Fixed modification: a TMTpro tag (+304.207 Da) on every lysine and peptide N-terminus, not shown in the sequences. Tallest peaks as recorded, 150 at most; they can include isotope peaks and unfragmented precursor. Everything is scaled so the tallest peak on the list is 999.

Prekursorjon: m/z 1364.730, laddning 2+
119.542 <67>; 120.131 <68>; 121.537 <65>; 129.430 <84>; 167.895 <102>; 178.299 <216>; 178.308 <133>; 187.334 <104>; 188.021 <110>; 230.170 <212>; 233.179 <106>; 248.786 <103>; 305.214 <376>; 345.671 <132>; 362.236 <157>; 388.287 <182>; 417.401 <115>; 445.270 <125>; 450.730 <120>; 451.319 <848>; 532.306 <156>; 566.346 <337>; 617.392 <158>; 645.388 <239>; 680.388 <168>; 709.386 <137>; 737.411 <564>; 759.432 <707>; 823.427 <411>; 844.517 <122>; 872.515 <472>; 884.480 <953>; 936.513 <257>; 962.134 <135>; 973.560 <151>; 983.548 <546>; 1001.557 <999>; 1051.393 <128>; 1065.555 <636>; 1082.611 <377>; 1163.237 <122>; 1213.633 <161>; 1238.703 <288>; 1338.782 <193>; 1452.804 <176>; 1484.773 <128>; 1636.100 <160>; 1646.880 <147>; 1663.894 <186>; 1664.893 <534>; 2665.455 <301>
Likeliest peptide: GM(ox)SLNLEPDNVGVVVFGNDK
P(correct): 99%
Monoisotopic mass: 2727.4399 Da | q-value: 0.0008 | Protein match: ATP synthase F(1) complex subunit alpha, mitochondrial (Atp5f1a, Q03265) | Location: 104-123 | Measured neutral mass: 2727.445 Da | Order not shown by the fragments: M2-L4, P8-V11, G12-V13
Marked peaks:
* 451.319 = y1 +K
* 566.346 = y2 +D
* 680.388 = y3 +N
* 737.411 = y4 +G
* 884.480 = y5 +F
* 983.548 = y6 +V
* 1082.611 = y7 +V
* 1238.703 = y9 +GV
* 1663.894 = y13
* 362.236 = b1 +G
* 709.386 = b4 +M(ox)SL
* 823.427 = b5 +N
* 936.513 = b6 +L
* 1065.555 = b7 +E
* 1646.880 = y13-NH3
* 445.270 = b2-CH4SO
* 532.306 = b3-CH4SO
* 645.388 = b4-CH4SO
* 759.432 = b5-CH4SO
* 872.515 = b6-CH4SO
* 1001.557 = b7-CH4SO
* 1213.633 = b9-CH4SO
* 305.214 = intact tag

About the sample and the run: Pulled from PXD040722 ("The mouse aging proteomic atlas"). Organism(s): Mus musculus. Proteolysis: trypsin. These spectra were measured on Orbitrap Fusion Lumos.